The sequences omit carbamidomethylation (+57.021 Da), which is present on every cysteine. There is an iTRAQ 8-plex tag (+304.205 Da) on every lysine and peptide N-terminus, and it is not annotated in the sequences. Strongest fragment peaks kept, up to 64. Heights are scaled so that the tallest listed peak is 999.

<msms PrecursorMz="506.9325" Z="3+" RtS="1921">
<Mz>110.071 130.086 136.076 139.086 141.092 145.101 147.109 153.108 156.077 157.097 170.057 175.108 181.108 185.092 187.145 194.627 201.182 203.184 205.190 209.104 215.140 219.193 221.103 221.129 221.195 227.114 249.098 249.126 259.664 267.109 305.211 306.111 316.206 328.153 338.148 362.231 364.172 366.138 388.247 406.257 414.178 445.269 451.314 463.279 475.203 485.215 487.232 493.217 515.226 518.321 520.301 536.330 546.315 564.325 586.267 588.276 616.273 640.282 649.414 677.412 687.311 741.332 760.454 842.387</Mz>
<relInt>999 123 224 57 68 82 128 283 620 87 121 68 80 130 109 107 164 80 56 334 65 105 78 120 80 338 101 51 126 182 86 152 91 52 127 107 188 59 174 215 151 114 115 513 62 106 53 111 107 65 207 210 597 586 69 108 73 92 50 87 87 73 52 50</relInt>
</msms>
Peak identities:
156.077  y1
227.114  y2
364.172  y3
493.217  y4
640.282  y5
741.332  y6
842.387  y7
406.257  b1
463.279  b2
564.325  b3
677.412  b4
209.104  y2-H2O
475.203  y4-H2O
445.269  b2-H2O
546.315  b3-H2O
760.454  b5-H2O
536.330  a3
649.414  a4
187.145  internal TI-CO
215.140  internal TI
249.098  internal EH-H2O
267.109  internal EH
338.148  internal EHA
414.178  internal FEH
485.215  internal FEHA
515.226  internal TFEH
110.071  immonium H
305.211  whole tag
Call: TGTITTFEHAH
Reliability: 99%
Elemental formula: C60[13C]7H103N18[15N]O21
Calculated mass: 1517.7781 Da
Matched intensity: 62%
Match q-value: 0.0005
Source protein: Elongation factor 2 (EEF2, A0A452EIR1)
Species: Capra hircus
Specificity: one end was not made by the enzyme

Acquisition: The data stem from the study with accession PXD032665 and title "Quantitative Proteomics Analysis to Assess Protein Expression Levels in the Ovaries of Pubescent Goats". Sample source (organism): Capra hircus. Sample details: strain: Anhui white goat; material: ovary; itraq mix: prepubertal and pubertal ovaries. The enzyme used for digestion was trypsin. Instrument | Q Exactive HF.